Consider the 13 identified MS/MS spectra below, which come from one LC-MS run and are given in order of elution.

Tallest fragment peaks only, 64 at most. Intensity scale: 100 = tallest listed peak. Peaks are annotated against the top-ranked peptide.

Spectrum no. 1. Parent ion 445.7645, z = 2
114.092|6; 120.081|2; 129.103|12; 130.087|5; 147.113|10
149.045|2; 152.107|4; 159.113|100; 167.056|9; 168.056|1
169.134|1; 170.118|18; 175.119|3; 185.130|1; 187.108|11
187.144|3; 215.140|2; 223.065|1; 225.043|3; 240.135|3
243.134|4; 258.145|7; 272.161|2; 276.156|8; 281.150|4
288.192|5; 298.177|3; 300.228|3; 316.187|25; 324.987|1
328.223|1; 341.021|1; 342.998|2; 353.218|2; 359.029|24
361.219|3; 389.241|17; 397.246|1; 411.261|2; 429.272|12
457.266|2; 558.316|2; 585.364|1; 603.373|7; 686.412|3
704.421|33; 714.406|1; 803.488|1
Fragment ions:
* 159.113 = a2+
* 704.421 = y5+
* 316.187 = int. TK[+86.0368]
* 389.241 = y3+
* 129.103 = y1-H2O+
* 429.272 = int. TK[+86.0368]L
* 187.108 = b2+
* 147.113 = y1+
* 276.156 = y2+
* 603.373 = y4+
* 258.145 = y2-H2O+
* 288.192 = int. TK[+86.0368]-CO
* 130.087 = y1-NH3+
* 243.134 = b4-NH3++
* 686.412 = y5-H2O+
* 300.228 = int. K[+86.0368]L-CO
* 298.177 = int. TK[+86.0368]-H2O
* 558.316 = int. TK[+86.0368]LE
* 457.266 = int. K[+86.0368]LE
* 411.261 = int. TK[+86.0368]L-H2O
* 328.223 = int. K[+86.0368]L
* 803.488 = y6+
* 585.364 = y4-H2O+
Proposed peptide: SVTK[+86.0368]LEK
Conf.: fairly confident, 90%
Lower-ranked matches: none close
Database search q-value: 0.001 | Taxon: Mus musculus

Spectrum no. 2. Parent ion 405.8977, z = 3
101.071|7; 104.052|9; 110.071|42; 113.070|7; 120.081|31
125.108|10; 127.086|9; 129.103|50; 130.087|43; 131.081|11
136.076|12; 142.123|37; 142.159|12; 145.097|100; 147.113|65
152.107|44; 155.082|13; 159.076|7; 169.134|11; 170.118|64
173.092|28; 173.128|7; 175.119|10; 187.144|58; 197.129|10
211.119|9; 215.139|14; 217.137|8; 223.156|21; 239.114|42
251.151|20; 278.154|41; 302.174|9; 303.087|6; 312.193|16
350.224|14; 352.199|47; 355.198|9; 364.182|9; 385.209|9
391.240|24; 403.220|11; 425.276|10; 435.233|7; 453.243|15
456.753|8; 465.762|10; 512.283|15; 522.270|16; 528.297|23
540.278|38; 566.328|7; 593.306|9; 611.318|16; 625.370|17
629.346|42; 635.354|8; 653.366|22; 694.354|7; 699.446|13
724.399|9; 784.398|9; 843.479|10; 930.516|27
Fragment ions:
* 147.113 = y1+
* 187.144 = a2+
* 129.103 = y1-H2O+
* 352.199 = int. THI
* 130.087 = y1-NH3+
* 110.071 = Imm-H
* 629.346 = y5+
* 278.154 = y2+
* 540.278 = int. SK[+86.0368]TH
* 930.516 = y7+
* 391.240 = y3+
* 528.297 = y4+
* 453.243 = int. K[+86.0368]TH
* 215.139 = b2+
* 403.220 = int. SK[+86.0368]T
* 197.129 = b2-H2O+
* 843.479 = y6+
* 465.762 = y7++
* 355.198 = b4-H2O+
* 385.209 = int. SK[+86.0368]T-H2O
* 104.052 = Imm-M
* 456.753 = y7-H2O++
* 566.328 = int. K[+86.0368]THI
* 435.233 = int. K[+86.0368]TH-H2O
Proposed peptide: LTASK[+86.0368]THIMK
Conf.: fairly confident, 90%
Lower-ranked matches: none close
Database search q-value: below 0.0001 | Taxon: Mus musculus

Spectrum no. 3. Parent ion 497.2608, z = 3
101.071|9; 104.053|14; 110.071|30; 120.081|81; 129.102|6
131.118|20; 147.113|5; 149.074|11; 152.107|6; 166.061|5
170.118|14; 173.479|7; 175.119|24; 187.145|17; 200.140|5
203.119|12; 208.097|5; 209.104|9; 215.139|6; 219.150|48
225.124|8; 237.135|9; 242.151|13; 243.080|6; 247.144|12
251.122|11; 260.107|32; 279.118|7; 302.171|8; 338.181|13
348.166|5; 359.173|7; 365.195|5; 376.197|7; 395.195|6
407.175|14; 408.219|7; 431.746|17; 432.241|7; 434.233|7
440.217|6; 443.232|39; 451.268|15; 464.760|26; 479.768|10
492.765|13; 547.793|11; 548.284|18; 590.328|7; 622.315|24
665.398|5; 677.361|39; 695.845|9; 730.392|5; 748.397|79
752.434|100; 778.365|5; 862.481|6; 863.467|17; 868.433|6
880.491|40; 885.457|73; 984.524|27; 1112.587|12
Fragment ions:
* 120.081 = Imm-F
* 748.397 = y6+
* 885.457 = y7+
* 219.150 = a2+
* 677.361 = y5+
* 443.232 = y7++
* 260.107 = int. MQ
* 110.071 = Imm-H
* 984.524 = y8+
* 622.315 = y10++
* 175.119 = y1+
* 548.284 = y9-NH3++
* 407.175 = int. FMQ
* 104.053 = Imm-M
* 492.765 = y8++
* 1112.587 = y9+
* 247.144 = b2+
* 251.122 = int. FM-CO
* 547.793 = y9-H2O++
* 101.071 = Imm-Q
* 237.135 = int. VH
* 209.104 = int. HA
* 695.845 = y11++
* 302.171 = int. SK[+86.0368]
* 376.197 = y3+
* 590.328 = y4+
* 279.118 = int. FM
* 359.173 = y3-NH3+
* 868.433 = y7-NH3+
* 730.392 = y6-H2O+
* 365.195 = int. QVH
Proposed peptide: VFMQVHASK[+86.0368]SNR
Conf.: fairly confident, 90%
Lower-ranked matches: none close
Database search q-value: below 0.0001 | Taxon: Mus musculus

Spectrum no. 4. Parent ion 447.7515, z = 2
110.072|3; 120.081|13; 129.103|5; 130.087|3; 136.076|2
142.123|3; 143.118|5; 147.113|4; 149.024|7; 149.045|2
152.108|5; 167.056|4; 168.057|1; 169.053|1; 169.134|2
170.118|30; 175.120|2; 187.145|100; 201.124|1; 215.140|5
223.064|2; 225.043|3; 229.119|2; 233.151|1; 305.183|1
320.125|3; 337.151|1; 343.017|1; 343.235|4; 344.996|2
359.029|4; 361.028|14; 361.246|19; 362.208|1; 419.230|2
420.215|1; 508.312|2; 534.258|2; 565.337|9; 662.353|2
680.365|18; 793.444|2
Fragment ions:
* 187.145 = a2+
* 361.246 = y2+
* 680.365 = y5+
* 120.081 = Imm-F
* 565.337 = y4+
* 215.140 = b2+
* 129.103 = y1-H2O+
* 147.113 = y1+
* 343.235 = y2-H2O+
* 130.087 = y1-NH3+
* 320.125 = int. DGF
* 662.353 = y5-H2O+
* 508.312 = y3+
* 419.230 = int. GFK[+86.0368]
* 793.444 = y6+
* 229.119 = int. LD
* 534.258 = b5+
* 362.208 = int. FK[+86.0368]
* 201.124 = int. LD-CO
Proposed peptide: TLDGFK[+86.0368]K
Conf.: fairly confident, 90%
Lower-ranked matches: none close
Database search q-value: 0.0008 | Taxon: Mus musculus

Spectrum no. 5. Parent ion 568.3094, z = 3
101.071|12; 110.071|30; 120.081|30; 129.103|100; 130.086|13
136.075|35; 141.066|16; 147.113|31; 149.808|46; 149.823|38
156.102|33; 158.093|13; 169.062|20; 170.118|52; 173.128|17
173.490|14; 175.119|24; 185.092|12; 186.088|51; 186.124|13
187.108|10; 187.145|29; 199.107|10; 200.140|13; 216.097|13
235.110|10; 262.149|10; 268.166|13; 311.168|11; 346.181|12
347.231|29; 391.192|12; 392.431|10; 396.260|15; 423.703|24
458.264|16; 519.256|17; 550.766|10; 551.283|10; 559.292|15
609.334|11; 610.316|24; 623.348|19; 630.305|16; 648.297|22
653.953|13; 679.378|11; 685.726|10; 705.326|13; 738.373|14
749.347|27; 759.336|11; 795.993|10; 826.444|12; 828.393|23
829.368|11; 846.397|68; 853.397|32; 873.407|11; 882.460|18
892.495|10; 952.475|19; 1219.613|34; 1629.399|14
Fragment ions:
* 129.103 = y1-H2O+
* 186.088 = b2+
* 1219.613 = y10+
* 853.397 = y6+
* 147.113 = y1+
* 120.081 = Imm-F
* 347.231 = y2+
* 610.316 = y10++
* 169.062 = b2-NH3+
* 952.475 = y7+
* 623.348 = y4+
* 458.264 = y3-H2O+
* 396.260 = int. VAKP
* 738.373 = y5+
* 130.086 = y1-NH3+
* 158.093 = a2+
* 268.166 = int. PGL
* 311.168 = b7-NH3++
Proposed peptide: ANVAKPGLVDDFEK[+72.0211]K
Conf.: fairly confident, 90%
Lower-ranked matches: none close
Taxon: Mus musculus

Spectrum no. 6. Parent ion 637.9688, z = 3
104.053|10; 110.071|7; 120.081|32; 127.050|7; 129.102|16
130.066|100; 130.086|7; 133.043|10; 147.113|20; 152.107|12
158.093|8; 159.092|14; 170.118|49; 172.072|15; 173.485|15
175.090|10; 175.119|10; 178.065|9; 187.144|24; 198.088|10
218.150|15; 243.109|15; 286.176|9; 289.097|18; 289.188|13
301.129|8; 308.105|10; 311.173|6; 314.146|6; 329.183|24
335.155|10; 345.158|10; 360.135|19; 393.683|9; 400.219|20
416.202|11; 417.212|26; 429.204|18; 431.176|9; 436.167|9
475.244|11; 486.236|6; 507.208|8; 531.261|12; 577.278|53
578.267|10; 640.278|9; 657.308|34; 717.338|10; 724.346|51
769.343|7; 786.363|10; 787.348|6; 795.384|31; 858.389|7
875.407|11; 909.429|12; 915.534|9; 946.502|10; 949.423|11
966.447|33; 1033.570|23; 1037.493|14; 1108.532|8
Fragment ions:
* 577.278 = y5+
* 724.346 = y6+
* 966.447 = y9+
* 120.081 = Imm-F
* 795.384 = y7+
* 329.183 = int. K[+86.0368]N
* 400.219 = y4-NH3+
* 147.113 = y1+
* 360.135 = int. C[+57.0215]QA
* 289.097 = int. C[+57.0215]Q
* 429.204 = b7-H2O++
* 129.102 = y1-H2O+
* 243.109 = int. AGN
* 218.150 = y2+
* 172.072 = int. GN
* 159.092 = Imm-W
* 1037.493 = y10+
* 289.188 = y3+
* 531.261 = b4+
* 909.429 = y8+
* 949.423 = y9-NH3+
* 875.407 = b7+
* 717.338 = b5+
* 786.363 = b6-H2O+
* 345.158 = int. WSA
* 104.053 = Imm-M
* 133.043 = Imm-C(cam)
* 175.090 = a2+
* 308.105 = int. FC[+57.0215]
* 393.683 = b6-H2O++
* 286.176 = int. AK[+86.0368]
* 436.167 = int. FC[+57.0215]Q
* 1108.532 = y11+
* 301.129 = int. NW
* 130.086 = y1-NH3+
* 858.389 = b7-NH3+
* 314.146 = int. AAGN
* 787.348 = b6-NH3+
Proposed peptide: MAK[+86.0368]NWSAAGNAFC[+57.0215]QAAK
Conf.: fairly confident, 90%
Lower-ranked matches: none close
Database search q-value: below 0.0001 | Taxon: Mus musculus

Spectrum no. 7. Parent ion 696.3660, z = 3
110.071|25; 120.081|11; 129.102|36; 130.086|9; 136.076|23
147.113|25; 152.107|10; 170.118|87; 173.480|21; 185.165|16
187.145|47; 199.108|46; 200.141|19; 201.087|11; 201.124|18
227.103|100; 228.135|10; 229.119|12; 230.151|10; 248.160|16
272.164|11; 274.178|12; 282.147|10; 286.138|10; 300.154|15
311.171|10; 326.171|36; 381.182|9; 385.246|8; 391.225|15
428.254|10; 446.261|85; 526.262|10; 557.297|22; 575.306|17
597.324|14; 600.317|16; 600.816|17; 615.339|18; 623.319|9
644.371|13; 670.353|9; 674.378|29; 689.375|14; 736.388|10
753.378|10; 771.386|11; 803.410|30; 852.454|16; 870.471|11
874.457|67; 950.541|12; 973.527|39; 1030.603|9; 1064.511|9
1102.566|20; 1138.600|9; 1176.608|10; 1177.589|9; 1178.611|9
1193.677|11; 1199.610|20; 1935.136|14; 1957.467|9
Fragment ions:
* 446.261 = y4+
* 874.457 = y8+
* 973.527 = y9+
* 326.171 = int. VPE
* 129.102 = y1-H2O+
* 803.410 = y7+
* 674.378 = y6+
* 147.113 = y1+
* 557.297 = y5-H2O+
* 1102.566 = y10+
* 1199.610 = y11+
* 615.339 = b5+
* 575.306 = y5+
* 600.816 = y11++ isotope
* 600.317 = y11++
* 248.160 = y2+
* 300.154 = int. EVA
* 597.324 = b5-H2O+
* 771.386 = b7-H2O+
* 870.471 = b8-H2O+
* 428.254 = y4-H2O+
* 282.147 = int. EVA-H2O
* 230.151 = y2-H2O+
* 130.086 = y1-NH3+
* 385.246 = int. K[+86.0368]GL
Proposed peptide: TEK[+86.0368]GLSSVPEVAEVEPTTK
Conf.: fairly confident, 90%
Lower-ranked matches: none close
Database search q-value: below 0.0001 | Taxon: Mus musculus

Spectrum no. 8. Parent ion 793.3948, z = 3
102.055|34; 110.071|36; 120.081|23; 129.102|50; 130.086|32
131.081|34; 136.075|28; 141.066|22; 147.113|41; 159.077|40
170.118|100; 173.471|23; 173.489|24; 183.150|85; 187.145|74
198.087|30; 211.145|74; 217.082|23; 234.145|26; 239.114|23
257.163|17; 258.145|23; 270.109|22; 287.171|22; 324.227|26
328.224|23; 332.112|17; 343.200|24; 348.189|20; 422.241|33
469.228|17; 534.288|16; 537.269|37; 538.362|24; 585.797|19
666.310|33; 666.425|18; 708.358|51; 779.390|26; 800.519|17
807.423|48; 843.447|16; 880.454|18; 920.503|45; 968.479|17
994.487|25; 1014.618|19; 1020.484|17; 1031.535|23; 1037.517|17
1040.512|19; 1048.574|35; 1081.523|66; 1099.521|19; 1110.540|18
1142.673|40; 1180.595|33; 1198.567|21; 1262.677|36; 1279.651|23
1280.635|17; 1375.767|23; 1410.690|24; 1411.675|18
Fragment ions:
* 1081.523 = y9+
* 129.102 = y1-H2O+
* 147.113 = y1+
* 159.077 = b2+
* 537.269 = y4+
* 110.071 = Imm-H
* 102.055 = Imm-E
* 131.081 = a2+
* 422.241 = y3+
* 666.310 = y5+
* 1180.595 = y10+
* 130.086 = y1-NH3+
* 779.390 = y6+
* 994.487 = y8+
* 1410.690 = y12+
* 1279.651 = y11+
* 258.145 = y2-NH3+
* 120.081 = Imm-F
* 270.109 = b3-H2O+
* 141.066 = b2-H2O+
* 1198.567 = b10+
* 1099.521 = b9+
* 880.454 = y7+
* 1110.540 = y18++
* 257.163 = y2-H2O+
* 332.112 = int. SED
* 968.479 = b8+
* 1280.635 = b11-NH3+
* 1037.517 = y17-NH3++
Proposed peptide: ASEDLK[+86.0368]THMVVSNTLEDFQK
Conf.: fairly confident, 90%
Lower-ranked matches: none close
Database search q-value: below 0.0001 | Taxon: Mus musculus

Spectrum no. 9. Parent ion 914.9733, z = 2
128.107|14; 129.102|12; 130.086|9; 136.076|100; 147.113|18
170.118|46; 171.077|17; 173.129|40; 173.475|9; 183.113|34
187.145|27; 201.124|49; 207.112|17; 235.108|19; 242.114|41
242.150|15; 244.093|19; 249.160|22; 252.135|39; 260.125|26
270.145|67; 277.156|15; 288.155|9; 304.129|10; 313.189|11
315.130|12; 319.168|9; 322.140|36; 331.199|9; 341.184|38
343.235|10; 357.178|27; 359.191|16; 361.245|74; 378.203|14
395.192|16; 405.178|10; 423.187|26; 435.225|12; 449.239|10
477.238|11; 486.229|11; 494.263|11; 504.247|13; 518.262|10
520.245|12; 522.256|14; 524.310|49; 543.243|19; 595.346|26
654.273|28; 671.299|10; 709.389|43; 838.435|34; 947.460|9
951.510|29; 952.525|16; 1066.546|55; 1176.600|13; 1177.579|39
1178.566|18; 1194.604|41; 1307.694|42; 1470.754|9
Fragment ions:
* 136.076 = Imm-Y
* 361.245 = y2+
* 270.145 = b3-H2O+
* 1066.546 = y8+
* 524.310 = y3+
* 201.124 = b2+
* 709.389 = y5+
* 1307.694 = y10+
* 1194.604 = y9+
* 242.114 = int. TSA-H2O
* 173.129 = a2+
* 1177.579 = y9-NH3+
* 341.184 = b4-H2O+
* 322.140 = int. SAY
* 838.435 = y6+
* 183.113 = b2-H2O+
* 951.510 = y7+
* 357.178 = int. LQD
* 423.187 = int. TSAY
* 260.125 = int. TSA
* 595.346 = y4+
* 249.160 = int. YL-CO
* 235.108 = int. AY
* 244.093 = int. QD
* 147.113 = y1+
* 207.112 = int. AY-CO
* 359.191 = b4+
* 277.156 = int. YL
* 242.150 = int. LQ
* 378.203 = int. YK[+86.0368]
* 522.256 = b5+
* 504.247 = b5-H2O+
* 1176.600 = y9-H2O+
* 520.245 = int. YLQD
* 315.130 = int. ENA
* 435.225 = int. SAYL
* 129.102 = y1-H2O+
* 494.263 = a5+
* 304.129 = int. SAY-H2O
* 449.239 = int. AYK[+86.0368]
* 343.235 = y2-H2O+
* 1470.754 = y11+
* 130.086 = y1-NH3+
* 331.199 = a4+
* 288.155 = b3+
Proposed peptide: VTSAYLQDIENAYK[+86.0368]K
Conf.: fairly confident, 90%
Lower-ranked matches: none close
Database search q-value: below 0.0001 | Taxon: Mus musculus

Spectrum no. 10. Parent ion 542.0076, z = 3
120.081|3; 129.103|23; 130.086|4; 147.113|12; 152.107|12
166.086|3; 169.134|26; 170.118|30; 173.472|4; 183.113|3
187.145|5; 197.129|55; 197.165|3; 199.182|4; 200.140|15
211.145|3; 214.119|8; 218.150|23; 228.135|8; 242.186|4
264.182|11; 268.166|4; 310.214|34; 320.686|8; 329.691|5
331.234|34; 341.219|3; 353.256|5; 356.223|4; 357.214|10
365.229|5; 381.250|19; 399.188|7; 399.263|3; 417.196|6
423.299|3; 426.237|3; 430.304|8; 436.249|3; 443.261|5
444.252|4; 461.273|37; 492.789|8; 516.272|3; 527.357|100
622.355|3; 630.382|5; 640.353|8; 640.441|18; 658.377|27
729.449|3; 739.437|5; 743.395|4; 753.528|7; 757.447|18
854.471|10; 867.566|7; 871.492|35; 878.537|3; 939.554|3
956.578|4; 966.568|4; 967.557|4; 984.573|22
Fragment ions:
* 527.357 = y5+
* 197.129 = int. PV
* 871.492 = b7+
* 310.214 = int. IPV
* 331.234 = y3+
* 658.377 = b5+
* 169.134 = int. PV-CO
* 218.150 = y2+
* 129.103 = y1-H2O+
* 984.573 = b8+
* 381.250 = int. PVIA
* 757.447 = b6+
* 640.441 = y6+
* 200.140 = y2-H2O+
* 147.113 = y1+
* 264.182 = y5++
* 854.471 = b7-NH3+
* 357.214 = b3+
* 228.135 = int. NI
* 430.304 = y4+
* 492.789 = b8++
* 214.119 = int. VN
* 320.686 = b5-H2O++
* 399.188 = int. DSK[+86.0368]-H2O
* 867.566 = y8+
* 753.528 = y7+
* 417.196 = int. DSK[+86.0368]
* 329.691 = b5++
* 739.437 = b6-H2O+
* 630.382 = a5+
* 956.578 = a8+
* 130.086 = y1-NH3+
* 242.186 = b2+
* 966.568 = b8-H2O+
* 729.449 = a6+
* 341.219 = int. NII
* 211.145 = int. IP
* 436.249 = b7++
* 423.299 = int. IIPV
* 426.237 = b4-H2O+
Proposed peptide: KLDSK[+86.0368]VNIIPVIAK
Conf.: fairly confident, 90%
Lower-ranked matches: none close
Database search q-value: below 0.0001 | Taxon: Mus musculus

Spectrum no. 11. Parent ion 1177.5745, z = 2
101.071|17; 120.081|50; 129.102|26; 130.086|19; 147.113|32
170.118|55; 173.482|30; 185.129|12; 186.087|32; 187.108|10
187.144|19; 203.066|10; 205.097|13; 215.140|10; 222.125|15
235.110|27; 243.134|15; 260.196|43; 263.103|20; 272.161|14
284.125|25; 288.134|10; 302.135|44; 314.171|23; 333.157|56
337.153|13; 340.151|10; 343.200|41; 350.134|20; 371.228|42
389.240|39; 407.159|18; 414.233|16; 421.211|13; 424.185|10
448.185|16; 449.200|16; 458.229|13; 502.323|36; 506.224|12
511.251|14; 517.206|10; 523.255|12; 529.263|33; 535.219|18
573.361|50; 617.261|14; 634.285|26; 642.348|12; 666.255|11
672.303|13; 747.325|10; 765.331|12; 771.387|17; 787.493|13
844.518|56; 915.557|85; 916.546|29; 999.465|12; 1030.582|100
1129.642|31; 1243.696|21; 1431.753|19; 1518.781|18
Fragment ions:
* 1030.582 = y9+
* 915.557 = y8+
* 333.157 = int. FGQ
* 844.518 = y7+
* 573.361 = y5+
* 120.081 = Imm-F
* 302.135 = b3+
* 260.196 = y2+
* 371.228 = y3-H2O+
* 343.200 = int. AGK[+86.0368]
* 389.240 = y3+
* 502.323 = y4+
* 186.087 = int. GQ
* 147.113 = y1+
* 1129.642 = y10+
* 235.110 = int. DF-CO
* 634.285 = b6+
* 129.102 = y1-H2O+
* 284.125 = b3-H2O+
* 314.171 = int. AIE
* 1243.696 = y11+
* 350.134 = int. SDF
* 263.103 = int. DF
* 1431.753 = y13+
* 130.086 = y1-NH3+
* 407.159 = int. SDFG
* 1518.781 = y14+
* 101.071 = Imm-Q
* 449.200 = b4+
* 414.233 = int. AGK[+86.0368]A
* 448.185 = int. DFGQ
* 243.134 = int. IE
* 272.161 = int. GK[+86.0368]
* 617.261 = b6-NH3+
* 421.211 = a4+
* 787.493 = y6+
* 205.097 = int. FG
* 458.229 = int. DAGK[+86.0368]
* 506.224 = b5+
* 765.331 = b7+
* 185.129 = int. AI
* 187.108 = b2+
* 203.066 = int. SD
* 747.325 = b7-H2O+
* 215.140 = int. IE-CO
Proposed peptide: VSDFGQMASGMNVDAGK[+86.0368]AIELK
Conf.: fairly confident, 90%
Lower-ranked matches: none close
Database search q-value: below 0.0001 | Taxon: Mus musculus

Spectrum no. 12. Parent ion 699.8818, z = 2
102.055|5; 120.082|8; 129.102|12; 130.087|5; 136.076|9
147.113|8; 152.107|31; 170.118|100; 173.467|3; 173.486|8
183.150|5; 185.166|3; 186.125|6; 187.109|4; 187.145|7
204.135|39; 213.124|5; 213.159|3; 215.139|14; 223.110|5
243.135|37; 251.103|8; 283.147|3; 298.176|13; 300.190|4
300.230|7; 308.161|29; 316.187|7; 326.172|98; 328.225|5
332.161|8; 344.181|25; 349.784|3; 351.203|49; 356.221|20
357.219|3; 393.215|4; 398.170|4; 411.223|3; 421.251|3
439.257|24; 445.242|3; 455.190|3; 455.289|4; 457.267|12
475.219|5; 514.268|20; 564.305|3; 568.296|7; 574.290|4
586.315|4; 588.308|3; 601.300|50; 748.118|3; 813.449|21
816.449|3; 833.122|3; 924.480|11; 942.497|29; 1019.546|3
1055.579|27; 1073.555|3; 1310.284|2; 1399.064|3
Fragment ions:
* 326.172 = b2-H2O+
* 601.300 = y5+
* 351.203 = y3+
* 204.135 = y2+
* 243.135 = int. LE
* 942.497 = y8+
* 1055.579 = y9+
* 344.181 = b2+
* 439.257 = b3-H2O+
* 813.449 = y7+
* 514.268 = y4+
* 356.221 = int. LEL
* 215.139 = int. LE-CO
* 457.267 = b3+
* 129.102 = y1-H2O+
* 924.480 = y8-H2O+
* 136.076 = Imm-Y
* 147.113 = y1+
* 251.103 = int. SY
* 120.082 = Imm-F
* 568.296 = b4-H2O+
* 300.230 = int. K[+86.0368]L-CO
* 316.187 = a2+
* 186.125 = y2-H2O+
* 102.055 = a1+
* 223.110 = int. SY-CO
* 130.087 = y1-NH3+
* 328.225 = int. K[+86.0368]L
* 300.190 = int. LVS
* 187.109 = y2-NH3+
* 455.289 = int. LELV
* 398.170 = int. SYF
* 586.315 = b4+
* 213.159 = int. LV
* 185.166 = int. LV-CO
Proposed peptide: EK[+86.0368]LELVSYFGK
Conf.: fairly confident, 90%
Lower-ranked matches: none close
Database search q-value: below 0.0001 | Taxon: Mus musculus

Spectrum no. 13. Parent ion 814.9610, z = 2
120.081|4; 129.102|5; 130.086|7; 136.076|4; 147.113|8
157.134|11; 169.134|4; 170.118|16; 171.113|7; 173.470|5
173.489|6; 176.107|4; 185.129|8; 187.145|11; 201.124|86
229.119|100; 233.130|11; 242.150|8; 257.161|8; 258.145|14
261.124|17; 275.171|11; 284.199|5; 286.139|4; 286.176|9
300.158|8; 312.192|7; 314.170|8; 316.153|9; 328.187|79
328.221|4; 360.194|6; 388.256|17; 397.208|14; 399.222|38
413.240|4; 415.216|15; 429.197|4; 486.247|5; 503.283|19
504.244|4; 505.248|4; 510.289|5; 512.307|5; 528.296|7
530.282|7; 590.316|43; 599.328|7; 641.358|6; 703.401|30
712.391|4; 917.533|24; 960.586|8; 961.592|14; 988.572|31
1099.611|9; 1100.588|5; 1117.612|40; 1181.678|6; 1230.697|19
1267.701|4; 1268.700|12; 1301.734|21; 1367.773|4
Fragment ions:
* 229.119 = b2+
* 201.124 = a2+
* 328.187 = b3+
* 590.316 = y5+
* 1117.612 = y9+
* 399.222 = b4+
* 988.572 = y8+
* 703.401 = y6+
* 917.533 = y7+
* 1301.734 = y11+
* 503.283 = y4+
* 1230.697 = y10+
* 388.256 = y3+
* 258.145 = y2-NH3+
* 157.134 = int. AI-CO
* 275.171 = y2+
* 1099.611 = y9-H2O+
* 286.176 = int. AK[+86.0368]
* 316.153 = int. LSD
* 147.113 = y1+
* 257.161 = y2-H2O+
* 242.150 = int. LQ
* 314.170 = int. AIE
* 185.129 = int. AI
* 530.282 = int. K[+86.0368]LSD
* 171.113 = int. VA
* 130.086 = y1-NH3+
* 641.358 = b6+
* 1100.588 = y9-NH3+
* 284.199 = int. LVA
* 129.102 = y1-H2O+
* 512.307 = b5+
* 413.240 = int. VAIE
* 712.391 = b7+
* 328.221 = int. K[+86.0368]L
Proposed peptide: DLVAIEAK[+86.0368]LSDLQK
Conf.: fairly confident, 90%
Lower-ranked matches: none close
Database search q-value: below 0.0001 | Taxon: Mus musculus

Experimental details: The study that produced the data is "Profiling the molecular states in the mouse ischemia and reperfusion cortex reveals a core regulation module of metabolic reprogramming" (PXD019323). The sample derives from Mus musculus. Protease: trypsin. Spectra were acquired by HCD fragmentation; the instrument was Q Exactive Plus.